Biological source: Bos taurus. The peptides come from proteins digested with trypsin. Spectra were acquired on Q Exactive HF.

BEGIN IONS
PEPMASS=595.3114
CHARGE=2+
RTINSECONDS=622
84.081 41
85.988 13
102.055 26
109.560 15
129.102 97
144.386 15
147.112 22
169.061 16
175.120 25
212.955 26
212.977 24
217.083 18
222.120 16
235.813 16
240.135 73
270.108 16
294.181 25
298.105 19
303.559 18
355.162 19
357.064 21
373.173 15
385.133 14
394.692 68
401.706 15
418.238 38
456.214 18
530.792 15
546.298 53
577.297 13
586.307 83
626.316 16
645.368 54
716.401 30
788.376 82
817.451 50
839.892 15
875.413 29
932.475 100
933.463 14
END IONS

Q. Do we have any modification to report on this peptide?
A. Nope.

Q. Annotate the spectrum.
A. imm(K-NH3) 84.081, a1 102.055, y1 175.120, internal-DT 217.083, b2-H2O 240.135, b3-H2O 355.162, b3 373.173, y4 418.238, b4-H2O 456.214, y10++ 530.792, y5 546.298, p-H2O++ 586.307, b6-H2O 626.316, y6 645.368, y7 716.401, y8 817.451, y9 932.475

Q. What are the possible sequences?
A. EKDTAVQGSVR 0.99

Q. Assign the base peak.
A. m/z 932.475 is assigned as y9, that is, the last 9 residues (DTAVQGSVR), charge 1+.

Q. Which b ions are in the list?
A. b3.

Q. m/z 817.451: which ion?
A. Peak m/z 817.451 -> y8: the last 8 residues (TAVQGSVR), charge 1+.

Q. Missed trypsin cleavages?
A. 1 (after K2).